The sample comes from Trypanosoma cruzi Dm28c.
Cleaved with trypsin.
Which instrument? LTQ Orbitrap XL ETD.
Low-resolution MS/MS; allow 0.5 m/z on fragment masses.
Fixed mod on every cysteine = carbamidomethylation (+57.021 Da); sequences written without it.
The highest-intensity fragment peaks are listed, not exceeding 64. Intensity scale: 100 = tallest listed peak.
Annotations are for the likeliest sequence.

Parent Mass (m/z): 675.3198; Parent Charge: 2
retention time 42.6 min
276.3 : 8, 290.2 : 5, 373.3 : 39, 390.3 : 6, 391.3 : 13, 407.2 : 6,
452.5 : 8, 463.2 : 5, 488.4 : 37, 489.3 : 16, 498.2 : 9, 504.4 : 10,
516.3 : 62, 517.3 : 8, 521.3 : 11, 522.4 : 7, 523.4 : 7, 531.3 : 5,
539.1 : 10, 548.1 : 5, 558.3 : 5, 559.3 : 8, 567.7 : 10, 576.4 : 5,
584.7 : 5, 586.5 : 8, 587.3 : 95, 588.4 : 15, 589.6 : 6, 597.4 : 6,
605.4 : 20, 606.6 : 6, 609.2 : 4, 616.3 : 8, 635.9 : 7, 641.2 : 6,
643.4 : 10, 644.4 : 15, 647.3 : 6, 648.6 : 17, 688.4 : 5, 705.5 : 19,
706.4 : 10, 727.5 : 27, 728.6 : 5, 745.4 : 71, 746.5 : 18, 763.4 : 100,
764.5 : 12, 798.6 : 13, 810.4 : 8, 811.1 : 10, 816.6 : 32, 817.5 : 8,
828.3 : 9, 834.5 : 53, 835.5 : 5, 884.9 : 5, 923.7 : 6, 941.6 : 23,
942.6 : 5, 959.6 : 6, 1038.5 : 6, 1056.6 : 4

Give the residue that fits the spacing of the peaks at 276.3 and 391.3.
The difference is 115.0, which corresponds to aspartate (D), residue mass 115.0.

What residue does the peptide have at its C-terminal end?
Arginine (R)

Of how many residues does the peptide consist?
Its length is 13 residues.

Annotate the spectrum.
276.3 y2; 391.3 y3; 504.4 y4; 605.4 y5; 706.4 y6; 763.4 y7; 834.5 y8; 576.4 y11++; 516.3 b5; 587.3 b6; 644.4 b7; 745.4 b8; 959.6 b10; 688.4 y6-H2O; 498.2 b5-H2O; 727.5 b8-H2O; 941.6 b10-H2O; 1056.6 b11-H2O; 488.4 a5; 616.3 a7; 373.3 y3-H2O or y7-H2O++; 517.3 b5 13C; 728.6 b8-H2O 13C; 764.5 y7 13C; 835.5 y8 13C

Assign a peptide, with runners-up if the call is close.
  [-17.0265]-QSGPYAGTTIDTR - confident, 99%

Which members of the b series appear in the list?
b5, b6, b7, b8 and b10.

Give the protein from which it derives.
Prostaglandin F2alpha synthase (TCDM_00059, V5BT91), residues 214 to 226.

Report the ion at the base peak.
That peak, m/z 763.4, is y7: the last 7 residues (GTTIDTR), charge 1+.

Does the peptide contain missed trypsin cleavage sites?
There are none.